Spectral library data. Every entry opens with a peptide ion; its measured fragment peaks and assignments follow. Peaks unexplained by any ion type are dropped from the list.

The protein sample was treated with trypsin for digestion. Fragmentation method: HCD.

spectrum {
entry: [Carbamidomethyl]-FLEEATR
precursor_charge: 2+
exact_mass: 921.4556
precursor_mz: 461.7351
86.096 12 imm L/I
120.080 20 imm F
158.092 2 y1-NH3+
175.118 5 y1+
177.102 100 a1+
259.139 1 y2-NH3+
276.166 1 y2+
290.185 37 a2+
318.180 1 b2+
347.202 6 y3+
476.245 6 y4+
587.276 2 y5-H2O+
605.287 11 y5+
718.370 1 y6+
}
Assignment confidence: probable, 90%